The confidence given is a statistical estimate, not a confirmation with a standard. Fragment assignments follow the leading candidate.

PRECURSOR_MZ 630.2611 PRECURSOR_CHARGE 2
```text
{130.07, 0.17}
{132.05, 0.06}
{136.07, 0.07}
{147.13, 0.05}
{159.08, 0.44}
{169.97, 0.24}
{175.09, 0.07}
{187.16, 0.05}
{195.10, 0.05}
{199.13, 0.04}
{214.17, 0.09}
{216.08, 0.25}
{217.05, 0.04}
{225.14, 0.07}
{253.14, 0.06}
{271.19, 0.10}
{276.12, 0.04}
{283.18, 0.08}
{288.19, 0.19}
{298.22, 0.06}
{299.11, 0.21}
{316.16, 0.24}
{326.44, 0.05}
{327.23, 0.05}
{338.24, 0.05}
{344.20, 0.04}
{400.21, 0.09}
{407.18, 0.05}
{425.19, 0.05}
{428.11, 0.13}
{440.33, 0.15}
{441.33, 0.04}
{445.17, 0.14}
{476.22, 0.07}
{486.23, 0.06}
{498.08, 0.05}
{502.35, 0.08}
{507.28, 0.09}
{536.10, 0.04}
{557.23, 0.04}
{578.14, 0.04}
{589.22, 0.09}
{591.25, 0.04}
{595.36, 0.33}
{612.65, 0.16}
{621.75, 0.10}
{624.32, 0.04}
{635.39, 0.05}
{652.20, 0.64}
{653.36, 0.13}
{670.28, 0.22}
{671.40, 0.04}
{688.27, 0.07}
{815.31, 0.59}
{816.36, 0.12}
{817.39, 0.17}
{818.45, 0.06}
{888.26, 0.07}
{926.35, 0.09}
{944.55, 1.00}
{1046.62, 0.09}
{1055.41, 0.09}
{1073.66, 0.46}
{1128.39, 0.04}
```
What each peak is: 136.07 (immonium Y); 175.09 (y1); 288.19 (a2); 316.16 (b2); 338.24 (y2); 445.17 (b3); 498.08 (y3); 595.36 (y4); 635.39 (y5-NH3); 652.20 (y5); 653.36 (y5 13C); 815.31 (y6); 816.36 (y6 13C); 926.35 (y7-H2O); 944.55 (y7); 1055.41 (y8-H2O); 1073.66 (y8)
Interpretation: WEEYGPC[Carbamidomethyl]YR (0.99)
Calculated mass: 1258.5077 Da
Precursor error: -0.0 ppm
Share of listed intensity explained: 50%
Source protein: Centriole, cilia and spindle-associated protein (CCSAP, Q6IQ19)
Position in protein: 20-28
Protein's organism: Homo sapiens

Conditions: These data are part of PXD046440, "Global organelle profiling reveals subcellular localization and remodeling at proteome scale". The study's record names Homo sapiens and Human coronavirus OC43. Experimental condition: strain: HEK293; material: cells. Proteins were digested with trypsin. Fragmentation by HCD; spectra measured on Orbitrap Fusion Lumos. Fragments were measured at unit resolution, so match them within 0.5 m/z.